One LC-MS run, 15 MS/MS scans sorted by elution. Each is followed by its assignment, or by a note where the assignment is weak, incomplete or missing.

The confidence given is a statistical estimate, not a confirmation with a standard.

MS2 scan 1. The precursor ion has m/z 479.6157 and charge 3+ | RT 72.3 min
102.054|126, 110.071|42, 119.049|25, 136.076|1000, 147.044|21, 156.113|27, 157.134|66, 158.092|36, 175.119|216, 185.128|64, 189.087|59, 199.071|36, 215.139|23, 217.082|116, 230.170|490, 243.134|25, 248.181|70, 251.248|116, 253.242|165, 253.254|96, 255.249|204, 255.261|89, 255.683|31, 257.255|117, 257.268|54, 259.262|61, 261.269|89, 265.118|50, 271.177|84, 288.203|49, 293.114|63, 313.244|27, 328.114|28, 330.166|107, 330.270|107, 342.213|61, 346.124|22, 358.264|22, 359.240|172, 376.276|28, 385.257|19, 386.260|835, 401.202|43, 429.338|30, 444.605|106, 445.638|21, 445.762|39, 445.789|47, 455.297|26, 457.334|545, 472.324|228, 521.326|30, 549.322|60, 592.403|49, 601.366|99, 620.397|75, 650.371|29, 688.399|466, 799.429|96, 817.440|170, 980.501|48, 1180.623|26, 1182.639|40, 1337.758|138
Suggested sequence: VK[TMT6plex]YESELAIR (confidence 99%)
Mods: a TMT 6/10/11-plex tag on K2
Monoisotopic mass: 1435.8238 Da
Precursor error: +1.0 ppm
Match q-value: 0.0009
Order not shown by the fragments: none
Interpreted peaks:
136.076: Y immonium
457.334: b2
230.170: intact tag
688.399: y6
472.324: y4
175.119: y1
359.240: y3
817.440: y7
1337.758: y9
102.054: E immonium
217.082: internal-ES
330.166: internal-SEL
601.366: y5
799.429: y7-H2O
271.177: y2-NH3
620.397: b3
157.134: internal-LA-CO
185.128: internal-LA
293.114: internal-YE
342.213: y3-NH3
189.087: internal-ES-CO
265.118: internal-YE-CO
592.403: a3
288.203: y2
980.501: y8
401.202: internal-SELA
158.092: y1-NH3
199.071: internal-ES-H2O
429.338: a2
521.326: internal-K[TMT6plex]Y
650.371: internal-K[TMT6plex]YE
328.114: internal-ESE-H2O
455.297: y4-NH3
243.134: internal-EL
215.139: internal-EL-CO
346.124: internal-ESE

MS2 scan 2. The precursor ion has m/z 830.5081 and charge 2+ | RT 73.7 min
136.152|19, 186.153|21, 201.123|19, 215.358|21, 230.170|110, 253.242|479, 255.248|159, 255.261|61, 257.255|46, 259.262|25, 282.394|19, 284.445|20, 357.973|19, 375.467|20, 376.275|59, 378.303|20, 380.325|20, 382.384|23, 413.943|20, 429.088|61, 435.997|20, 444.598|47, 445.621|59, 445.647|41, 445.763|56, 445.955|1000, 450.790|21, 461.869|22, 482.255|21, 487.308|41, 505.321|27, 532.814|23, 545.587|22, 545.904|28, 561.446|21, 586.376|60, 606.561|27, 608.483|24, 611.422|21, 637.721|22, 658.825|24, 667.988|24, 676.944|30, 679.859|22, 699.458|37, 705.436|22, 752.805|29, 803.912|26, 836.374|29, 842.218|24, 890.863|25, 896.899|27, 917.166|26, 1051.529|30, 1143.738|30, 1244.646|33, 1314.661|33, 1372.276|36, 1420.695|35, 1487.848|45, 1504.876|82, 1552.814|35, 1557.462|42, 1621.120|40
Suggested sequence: EK[TMT6plex]VLQQVTEK[TMT6plex] (confidence 80%)
Interpreted peaks:
230.170: intact tag
586.376: b3
376.275: y1
487.308: b2
699.458: b4
505.321: y2
705.436: y4

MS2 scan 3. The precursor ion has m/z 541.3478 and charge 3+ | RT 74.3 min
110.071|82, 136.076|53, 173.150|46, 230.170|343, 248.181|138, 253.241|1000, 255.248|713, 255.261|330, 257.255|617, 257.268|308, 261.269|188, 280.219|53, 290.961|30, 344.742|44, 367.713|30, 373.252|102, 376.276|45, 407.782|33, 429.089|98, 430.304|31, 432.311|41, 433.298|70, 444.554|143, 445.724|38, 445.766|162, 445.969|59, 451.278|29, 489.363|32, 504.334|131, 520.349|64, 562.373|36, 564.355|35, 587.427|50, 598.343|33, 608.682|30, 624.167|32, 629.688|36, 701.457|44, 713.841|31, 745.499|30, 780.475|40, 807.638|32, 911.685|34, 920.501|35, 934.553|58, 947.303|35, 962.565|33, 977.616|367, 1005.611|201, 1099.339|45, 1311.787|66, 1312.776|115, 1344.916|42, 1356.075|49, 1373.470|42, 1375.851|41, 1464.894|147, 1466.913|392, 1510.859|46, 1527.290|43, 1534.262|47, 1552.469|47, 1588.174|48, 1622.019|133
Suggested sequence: [TMT6plex]-K[TMT6plex]TGPYLAGK[TMT6plex] (confidence 90%)
Mods: a TMT 6/10/11-plex tag on the N-terminus, a TMT 6/10/11-plex tag on K1 and a TMT 6/10/11-plex tag on K9
Monoisotopic mass: 1621.0172 Da
Precursor error: +2.7 ppm
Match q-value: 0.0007
Specificity: one end was not made by the enzyme
Order not shown by the fragments: none
Interpreted peaks:
977.616: a5
230.170: intact tag
1005.611: b5
1622.019: p
504.334: y3
373.252: b3²⁺
433.298: y2
934.553: y7
136.076: Y immonium
587.427: b1
376.276: y1
344.742: b2²⁺
780.475: y5
745.499: b3

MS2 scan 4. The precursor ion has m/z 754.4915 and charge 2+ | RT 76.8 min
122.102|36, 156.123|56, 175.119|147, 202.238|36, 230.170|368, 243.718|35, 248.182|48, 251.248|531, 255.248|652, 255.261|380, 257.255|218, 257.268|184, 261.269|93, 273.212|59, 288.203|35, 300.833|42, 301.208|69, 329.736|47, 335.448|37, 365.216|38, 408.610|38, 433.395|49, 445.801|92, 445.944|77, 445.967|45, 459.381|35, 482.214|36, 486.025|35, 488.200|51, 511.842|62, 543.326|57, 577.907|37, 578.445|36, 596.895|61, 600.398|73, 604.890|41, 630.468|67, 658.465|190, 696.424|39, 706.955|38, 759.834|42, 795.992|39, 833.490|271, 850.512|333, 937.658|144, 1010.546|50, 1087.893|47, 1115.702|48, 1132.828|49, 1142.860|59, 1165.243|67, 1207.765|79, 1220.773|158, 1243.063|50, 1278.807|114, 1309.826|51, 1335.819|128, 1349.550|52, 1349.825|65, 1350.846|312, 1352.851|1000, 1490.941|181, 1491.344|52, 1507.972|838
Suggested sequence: [TMT6plex]-AK[TMT6plex]PPLGPTLR (confidence 99%)
Mods: a TMT 6/10/11-plex tag on the N-terminus and a TMT 6/10/11-plex tag on K2
Monoisotopic mass: 1506.9652 Da
Precursor error: +2.2 ppm
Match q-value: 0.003
Specificity: one end was not made by the enzyme
Order not shown by the fragments: P3-L5, P7-T8
Interpreted peaks:
1507.972: p
230.170: intact tag
850.512: y8
833.490: y8-NH3
658.465: b2
1220.773: b8
175.119: y1
1207.765: y9
301.208: b1
630.468: a2
511.842: b6²⁺
273.212: a1
543.326: y5
288.203: y2

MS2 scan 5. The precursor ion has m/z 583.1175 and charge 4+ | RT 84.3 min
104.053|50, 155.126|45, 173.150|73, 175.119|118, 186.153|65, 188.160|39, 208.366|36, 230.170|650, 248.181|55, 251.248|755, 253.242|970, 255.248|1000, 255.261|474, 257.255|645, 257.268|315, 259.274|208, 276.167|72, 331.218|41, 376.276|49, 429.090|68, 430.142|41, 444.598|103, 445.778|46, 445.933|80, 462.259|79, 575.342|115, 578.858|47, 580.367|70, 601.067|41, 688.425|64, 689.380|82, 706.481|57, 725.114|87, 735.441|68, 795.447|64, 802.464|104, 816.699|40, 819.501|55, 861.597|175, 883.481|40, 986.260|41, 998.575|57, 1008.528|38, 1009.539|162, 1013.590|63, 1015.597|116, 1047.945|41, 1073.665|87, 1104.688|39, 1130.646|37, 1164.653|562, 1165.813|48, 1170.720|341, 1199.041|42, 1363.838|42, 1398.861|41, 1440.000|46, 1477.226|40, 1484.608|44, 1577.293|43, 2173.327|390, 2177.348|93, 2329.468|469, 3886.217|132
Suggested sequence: [TMT6plex]-TMLINK[TMT6plex]PPDAGK[TMT6plex]K[TMT6plex] (confidence 90%)
Mods: a TMT 6/10/11-plex tag on the N-terminus, a TMT 6/10/11-plex tag on K6, a TMT 6/10/11-plex tag on K12 and a TMT 6/10/11-plex tag on K13
Monoisotopic mass: 2328.4374 Da
Precursor error: +1.5 ppm
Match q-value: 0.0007
Specificity: one end was not made by the enzyme
Order not shown by the fragments: P8-D9, A10-K12
Interpreted peaks:
230.170: intact tag
1170.720: y7
861.597: y4
575.342: b3
802.464: b5
1073.665: y6
462.259: b2
580.367: b6²⁺
688.425: b4
104.053: M immonium
376.276: y1
578.858: p-NH3⁴⁺
331.218: b1

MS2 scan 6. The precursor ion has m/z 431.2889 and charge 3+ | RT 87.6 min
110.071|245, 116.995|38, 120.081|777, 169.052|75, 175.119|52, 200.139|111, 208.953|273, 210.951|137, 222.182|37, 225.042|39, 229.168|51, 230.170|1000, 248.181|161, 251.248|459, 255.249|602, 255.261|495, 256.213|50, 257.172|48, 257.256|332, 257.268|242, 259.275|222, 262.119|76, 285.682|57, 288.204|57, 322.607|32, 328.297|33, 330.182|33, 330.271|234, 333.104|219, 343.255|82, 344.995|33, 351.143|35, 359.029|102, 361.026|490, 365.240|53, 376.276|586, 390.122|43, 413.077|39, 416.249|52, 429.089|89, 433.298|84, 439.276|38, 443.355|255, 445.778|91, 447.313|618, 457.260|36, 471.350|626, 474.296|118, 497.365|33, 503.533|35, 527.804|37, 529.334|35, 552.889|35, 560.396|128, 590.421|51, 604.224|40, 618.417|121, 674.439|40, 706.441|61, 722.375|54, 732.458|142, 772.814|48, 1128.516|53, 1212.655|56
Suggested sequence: K[TMT6plex]LFNLAK[TMT6plex] (confidence 75%)
Interpreted peaks:
230.170: intact tag
120.081: F immonium
471.350: b2
447.313: y2
376.276: y1
443.355: a2
330.271: a1
732.458: b4
560.396: y3
618.417: b3
590.421: a3
674.439: y4

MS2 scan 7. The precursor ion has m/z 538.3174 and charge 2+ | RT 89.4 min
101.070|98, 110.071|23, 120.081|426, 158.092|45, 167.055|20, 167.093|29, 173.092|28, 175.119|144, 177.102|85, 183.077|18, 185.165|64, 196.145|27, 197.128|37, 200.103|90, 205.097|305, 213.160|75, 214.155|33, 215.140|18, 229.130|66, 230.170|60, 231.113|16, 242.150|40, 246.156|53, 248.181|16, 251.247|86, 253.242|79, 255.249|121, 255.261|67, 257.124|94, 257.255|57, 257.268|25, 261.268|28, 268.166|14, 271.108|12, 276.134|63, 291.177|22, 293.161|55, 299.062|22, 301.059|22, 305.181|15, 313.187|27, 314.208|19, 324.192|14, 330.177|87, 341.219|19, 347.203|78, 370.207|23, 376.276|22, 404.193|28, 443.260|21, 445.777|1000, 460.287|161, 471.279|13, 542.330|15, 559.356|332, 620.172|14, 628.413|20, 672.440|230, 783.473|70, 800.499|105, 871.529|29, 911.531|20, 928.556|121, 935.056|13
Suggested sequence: FGAQIVITAR (confidence 99%)
Mods: none
Monoisotopic mass: 1074.6186 Da
Precursor error: +1.5 ppm
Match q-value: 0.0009
Order not shown by the fragments: none
Interpreted peaks:
120.081: F immonium
559.356: y5
205.097: b2
672.440: y6
460.287: y4
175.119: y1
928.556: y9
800.499: y7
101.070: Q immonium
257.124: internal-GAQ
200.103: internal-AQ
330.177: y3-NH3
177.102: a2
347.203: y3
213.160: internal-IV
783.473: y7-NH3
229.130: y2-NH3
185.165: internal-IV-CO
276.134: b3
246.156: y2
158.092: y1-NH3
242.150: internal-QI
197.128: internal-IT-H2O
214.155: internal-QI-CO
871.529: y8
173.092: internal-TA
404.193: b4
313.187: internal-AQI
370.207: internal-GAQI
443.260: y4-NH3
911.531: y9-NH3
341.219: internal-QIV
314.208: internal-VIT
215.140: internal-IT
542.330: y5-NH3

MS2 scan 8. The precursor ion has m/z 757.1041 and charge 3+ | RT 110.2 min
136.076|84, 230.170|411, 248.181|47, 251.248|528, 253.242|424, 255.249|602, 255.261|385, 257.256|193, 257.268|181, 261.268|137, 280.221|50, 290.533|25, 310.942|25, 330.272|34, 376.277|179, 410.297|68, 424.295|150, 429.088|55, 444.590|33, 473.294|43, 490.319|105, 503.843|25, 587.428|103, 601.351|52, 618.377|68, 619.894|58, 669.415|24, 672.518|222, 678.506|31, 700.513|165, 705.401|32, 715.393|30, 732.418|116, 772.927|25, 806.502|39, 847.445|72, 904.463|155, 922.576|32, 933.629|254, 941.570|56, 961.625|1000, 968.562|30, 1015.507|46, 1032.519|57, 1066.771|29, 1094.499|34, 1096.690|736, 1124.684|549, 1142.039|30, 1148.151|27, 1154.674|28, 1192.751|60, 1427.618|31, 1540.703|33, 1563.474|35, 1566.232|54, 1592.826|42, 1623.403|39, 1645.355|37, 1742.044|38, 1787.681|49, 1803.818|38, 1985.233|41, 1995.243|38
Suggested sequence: [TMT6plex]-K[TMT6plex]LFNYIQGN[Deamidated]NQNK[TMT6plex] (confidence 98%)
Mods: a TMT 6/10/11-plex tag on the N-terminus, a TMT 6/10/11-plex tag on K1, deamidation on N9 and a TMT 6/10/11-plex tag on K13
Monoisotopic mass: 2268.2835 Da
Precursor error: +3.1 ppm
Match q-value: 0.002
Order not shown by the fragments: none
Interpreted peaks:
961.625: b4
1096.690: a5
1124.684: b5
230.170: intact tag
933.629: a4
672.518: a2
376.277: y1
700.513: b2
904.463: y6
424.295: b3²⁺
732.418: y4
490.319: y2
587.428: b1
136.076: Y immonium
847.445: y5
618.377: y3
1032.519: y7
601.351: y3-NH3
1015.507: y7-NH3
473.294: y2-NH3
715.393: y4-NH3

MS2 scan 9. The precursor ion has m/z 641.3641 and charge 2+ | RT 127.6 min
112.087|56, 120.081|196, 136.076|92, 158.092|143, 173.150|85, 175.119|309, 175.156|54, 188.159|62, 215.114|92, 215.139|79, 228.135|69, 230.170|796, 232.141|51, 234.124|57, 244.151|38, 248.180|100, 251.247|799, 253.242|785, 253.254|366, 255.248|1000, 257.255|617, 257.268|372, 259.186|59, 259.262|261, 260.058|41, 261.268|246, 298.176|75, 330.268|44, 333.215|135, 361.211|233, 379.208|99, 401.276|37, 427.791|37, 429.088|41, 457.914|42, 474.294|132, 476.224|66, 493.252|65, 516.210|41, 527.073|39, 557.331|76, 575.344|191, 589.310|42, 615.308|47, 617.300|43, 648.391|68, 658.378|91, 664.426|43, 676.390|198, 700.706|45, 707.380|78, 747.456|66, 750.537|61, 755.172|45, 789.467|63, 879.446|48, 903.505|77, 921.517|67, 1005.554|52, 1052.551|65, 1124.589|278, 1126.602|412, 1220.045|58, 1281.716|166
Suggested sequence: [TMT6plex]-MLTTLNFGR (confidence 99%)
Mods: a TMT 6/10/11-plex tag on the N-terminus
Monoisotopic mass: 1280.7114 Da
Precursor error: +1.8 ppm
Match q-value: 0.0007
Specificity: one end was not made by the enzyme
Order not shown by the fragments: none
Interpreted peaks:
230.170: intact tag
175.119: y1
361.211: b1
676.390: b4
120.081: F immonium
575.344: b3
1281.716: p
158.092: y1-NH3
333.215: a1
474.294: b2
379.208: y3
215.114: y2-NH3
658.378: b4-H2O
707.380: y6
903.505: b6
557.331: b3-H2O
648.391: a4
921.517: y8
476.224: y4-NH3
493.252: y4
789.467: b5
112.087: R-NH3 immonium
232.141: y2
589.310: y5-NH3

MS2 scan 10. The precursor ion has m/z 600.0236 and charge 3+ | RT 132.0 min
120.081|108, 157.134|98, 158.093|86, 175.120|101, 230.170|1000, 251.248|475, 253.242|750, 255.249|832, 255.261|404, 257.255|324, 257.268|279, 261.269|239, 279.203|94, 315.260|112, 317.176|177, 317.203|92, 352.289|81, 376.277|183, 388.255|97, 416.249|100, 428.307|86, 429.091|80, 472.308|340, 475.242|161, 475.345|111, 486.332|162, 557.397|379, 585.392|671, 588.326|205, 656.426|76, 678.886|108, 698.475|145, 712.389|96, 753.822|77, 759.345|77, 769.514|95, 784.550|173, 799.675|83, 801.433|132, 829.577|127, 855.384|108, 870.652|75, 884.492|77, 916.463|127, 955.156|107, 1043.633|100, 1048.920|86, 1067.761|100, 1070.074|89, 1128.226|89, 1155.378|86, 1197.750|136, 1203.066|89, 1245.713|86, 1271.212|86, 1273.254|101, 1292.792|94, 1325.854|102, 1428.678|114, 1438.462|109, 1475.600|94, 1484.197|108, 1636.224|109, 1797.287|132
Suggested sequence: K[TMT6plex]GGIIAIDNVLWGGR (confidence 98%)
Mods: a TMT 6/10/11-plex tag on K1
Monoisotopic mass: 1797.0464 Da
Precursor error: +1.4 ppm
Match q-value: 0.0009
Order not shown by the fragments: K1-G3, N9-V10, W12-G14
Interpreted peaks:
230.170: intact tag
585.392: b4
557.397: a4
472.308: b3
588.326: y5
475.242: y4
698.475: b5
801.433: y7
916.463: y8
175.120: y1
712.389: y14-NH3²⁺
769.514: b6
158.093: y1-NH3

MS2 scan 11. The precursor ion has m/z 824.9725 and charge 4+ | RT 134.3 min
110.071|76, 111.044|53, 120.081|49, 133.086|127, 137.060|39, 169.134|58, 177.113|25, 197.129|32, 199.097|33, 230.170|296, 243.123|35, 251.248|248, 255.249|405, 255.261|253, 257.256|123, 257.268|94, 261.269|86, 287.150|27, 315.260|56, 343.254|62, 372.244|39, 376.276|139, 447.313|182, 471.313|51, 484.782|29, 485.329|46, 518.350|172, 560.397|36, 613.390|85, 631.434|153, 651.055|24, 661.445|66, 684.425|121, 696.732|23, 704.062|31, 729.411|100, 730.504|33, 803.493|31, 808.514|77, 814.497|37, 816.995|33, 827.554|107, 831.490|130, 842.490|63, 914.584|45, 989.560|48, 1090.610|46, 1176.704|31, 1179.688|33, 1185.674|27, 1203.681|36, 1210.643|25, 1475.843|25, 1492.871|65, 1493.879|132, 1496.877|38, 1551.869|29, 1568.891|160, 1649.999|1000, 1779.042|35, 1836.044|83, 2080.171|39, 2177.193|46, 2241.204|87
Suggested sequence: [TMT6plex]-AALQAFHGEGK[TMT6plex]PIGLC[Carbamidomethyl]C[Carbamidomethyl]ISPVLAAK[TMT6plex] selected as M+1 (confidence 99%)
Mods: a TMT 6/10/11-plex tag on the N-terminus, a TMT 6/10/11-plex tag on K11, carbamidomethylation on C16, carbamidomethylation on C17 and a TMT 6/10/11-plex tag on K25
Monoisotopic mass: 3294.8553 Da
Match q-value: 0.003
Order not shown by the fragments: A1-A2, G8-K11, P12-I13, L15-I18
Interpreted peaks:
230.170: intact tag
447.313: y2
518.350: y3
1568.891: b11
631.434: y4
376.276: y1
831.490: b6
684.425: b5
827.554: y6
613.390: b4
1836.044: b14
110.071: H immonium
120.081: F immonium
485.329: b3
914.584: y7
372.244: b2
1779.042: b13
730.504: y5
803.493: a6
484.782: b7²⁺
1551.869: b11-NH3

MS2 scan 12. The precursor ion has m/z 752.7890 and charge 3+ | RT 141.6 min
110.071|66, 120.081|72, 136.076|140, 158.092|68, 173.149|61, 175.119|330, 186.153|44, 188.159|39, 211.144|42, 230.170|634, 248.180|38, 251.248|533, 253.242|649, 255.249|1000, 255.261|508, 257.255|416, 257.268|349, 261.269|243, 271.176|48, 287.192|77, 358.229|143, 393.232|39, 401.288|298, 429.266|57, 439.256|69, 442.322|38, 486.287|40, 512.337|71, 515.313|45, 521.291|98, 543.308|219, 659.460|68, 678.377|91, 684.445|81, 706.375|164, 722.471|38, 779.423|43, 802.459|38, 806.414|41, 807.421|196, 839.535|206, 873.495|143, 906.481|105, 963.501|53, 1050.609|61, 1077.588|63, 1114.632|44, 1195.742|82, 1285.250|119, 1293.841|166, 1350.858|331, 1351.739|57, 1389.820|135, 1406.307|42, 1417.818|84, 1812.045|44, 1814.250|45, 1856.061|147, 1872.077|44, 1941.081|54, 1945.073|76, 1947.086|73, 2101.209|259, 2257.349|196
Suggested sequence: [TMT6plex]-GAAGGYTVGPK[TMT6plex]PLIDLLR (confidence 99%)
Mods: a TMT 6/10/11-plex tag on the N-terminus and a TMT 6/10/11-plex tag on K11
Monoisotopic mass: 2255.3407 Da
Precursor error: +2.0 ppm
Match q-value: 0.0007
Specificity: one end was not made by the enzyme
Order not shown by the fragments: P10-K11, P12-D15
Interpreted peaks:
230.170: intact tag
1350.858: y10
175.119: y1
401.288: y3
543.308: b5
839.535: y7
807.421: b7
1293.841: y9
706.375: b6
1856.061: b15
358.229: b2
136.076: Y immonium
1389.820: a11
906.481: b8
678.377: a6
1417.818: b11
287.192: b1
512.337: internal-GPK[TMT6plex]
439.256: internal-PLID
158.092: y1-NH3
429.266: b3
963.501: b9
271.176: y2-NH3
515.313: a5
779.423: a7
486.287: b4

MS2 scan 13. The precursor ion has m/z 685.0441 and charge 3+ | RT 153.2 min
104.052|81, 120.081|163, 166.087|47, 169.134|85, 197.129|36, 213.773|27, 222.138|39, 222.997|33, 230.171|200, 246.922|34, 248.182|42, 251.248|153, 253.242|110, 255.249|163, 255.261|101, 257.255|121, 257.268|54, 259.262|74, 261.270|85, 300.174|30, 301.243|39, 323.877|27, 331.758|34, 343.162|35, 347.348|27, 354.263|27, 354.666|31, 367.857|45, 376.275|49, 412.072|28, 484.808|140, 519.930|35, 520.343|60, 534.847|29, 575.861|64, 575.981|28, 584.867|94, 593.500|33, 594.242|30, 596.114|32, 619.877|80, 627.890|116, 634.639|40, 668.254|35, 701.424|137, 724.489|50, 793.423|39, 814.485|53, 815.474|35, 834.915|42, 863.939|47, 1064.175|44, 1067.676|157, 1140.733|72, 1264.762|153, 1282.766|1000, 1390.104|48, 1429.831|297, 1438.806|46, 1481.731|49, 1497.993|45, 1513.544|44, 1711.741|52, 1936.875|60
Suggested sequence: [TMT6plex]-HK[TMT6plex]PFVTNFMPVMF (confidence 99%)
Mods: a TMT 6/10/11-plex tag on the N-terminus and a TMT 6/10/11-plex tag on K2
Monoisotopic mass: 2052.1095 Da
Precursor error: +0.5 ppm
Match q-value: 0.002
Specificity: one end was not made by the enzyme
Order not shown by the fragments: H1-K2, P3-F4, M9-M12
Interpreted peaks:
1282.766: b7
1429.831: b8
230.171: intact tag
120.081: F immonium
1067.676: b5
1264.762: b7-H2O
484.808: b4²⁺
584.867: b6²⁺
169.134: internal-PV-CO
104.052: M immonium
575.861: b6-H2O²⁺
724.489: b2
166.087: y1
197.129: internal-PV

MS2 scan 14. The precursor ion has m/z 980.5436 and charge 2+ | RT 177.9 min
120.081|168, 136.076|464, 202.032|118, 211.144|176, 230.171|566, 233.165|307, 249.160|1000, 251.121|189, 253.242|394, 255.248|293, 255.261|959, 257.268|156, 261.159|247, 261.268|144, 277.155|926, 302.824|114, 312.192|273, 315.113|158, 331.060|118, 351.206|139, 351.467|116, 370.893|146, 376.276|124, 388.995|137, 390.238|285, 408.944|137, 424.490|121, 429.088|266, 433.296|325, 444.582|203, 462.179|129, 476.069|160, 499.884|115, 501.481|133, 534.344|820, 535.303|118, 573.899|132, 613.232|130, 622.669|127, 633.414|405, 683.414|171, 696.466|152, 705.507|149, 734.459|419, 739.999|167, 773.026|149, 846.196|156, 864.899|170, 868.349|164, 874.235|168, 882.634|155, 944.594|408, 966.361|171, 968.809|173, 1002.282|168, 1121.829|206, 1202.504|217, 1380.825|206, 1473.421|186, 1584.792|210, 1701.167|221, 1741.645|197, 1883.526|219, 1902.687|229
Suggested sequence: YILFMNSFPLTVTGK[TMT6plex] (confidence 99%)
Mods: a TMT 6/10/11-plex tag on K15
Monoisotopic mass: 1959.0742 Da
Precursor error: -0.8 ppm
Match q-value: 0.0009
Order not shown by the fragments: Y1-I2, F4-F8, P9-L10
Interpreted peaks:
249.160: a2
277.155: b2
534.344: y3
230.171: intact tag
136.076: Y immonium
734.459: y5
944.594: y7
633.414: y4
433.296: y2
390.238: b3
312.192: internal-PLT
1584.792: b14
120.081: F immonium
376.276: y1

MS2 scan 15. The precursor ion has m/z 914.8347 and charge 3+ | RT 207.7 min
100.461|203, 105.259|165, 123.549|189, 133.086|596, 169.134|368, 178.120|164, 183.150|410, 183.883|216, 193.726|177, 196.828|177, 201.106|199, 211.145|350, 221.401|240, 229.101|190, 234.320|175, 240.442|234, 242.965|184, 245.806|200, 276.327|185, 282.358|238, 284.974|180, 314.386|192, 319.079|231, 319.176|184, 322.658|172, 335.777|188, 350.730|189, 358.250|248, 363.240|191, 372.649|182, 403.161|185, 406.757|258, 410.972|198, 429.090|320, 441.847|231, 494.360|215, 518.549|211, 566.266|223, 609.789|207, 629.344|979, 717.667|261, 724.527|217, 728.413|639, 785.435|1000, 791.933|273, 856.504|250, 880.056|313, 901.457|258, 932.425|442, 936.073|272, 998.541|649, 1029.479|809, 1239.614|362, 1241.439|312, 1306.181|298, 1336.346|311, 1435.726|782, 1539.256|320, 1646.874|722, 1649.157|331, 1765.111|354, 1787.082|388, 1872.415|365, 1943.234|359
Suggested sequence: [TMT6plex]-DVGQVGVNVPIPVPLPMFSFTGSR (confidence 90%)
Mods: a TMT 6/10/11-plex tag on the N-terminus
Monoisotopic mass: 2741.4777 Da
Precursor error: +1.6 ppm
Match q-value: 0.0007
Specificity: one end was not made by the enzyme
Order not shown by the fragments: D1-Q4, V7-N8, V9-I11, P12-V13, P14-L15, M17-T21, G22-R24
Interpreted peaks:
785.435: b6
629.344: b4
1029.479: y9
1435.726: y13
998.541: b8
728.413: b5
932.425: y8
1239.614: y11
319.176: y3

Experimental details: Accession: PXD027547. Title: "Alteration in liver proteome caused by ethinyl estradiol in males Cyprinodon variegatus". Taxon: Cyprinodon variegatus. The sample: run type: fraction series; material: liver; sex: male; TMT mix: 5 ethinyl estradiol 100 ng/L pools and 5 solvent control (DMSO) pools; time: 7 days exposure. Cleaved with trypsin. The spectra were recorded on LTQ Orbitrap Elite.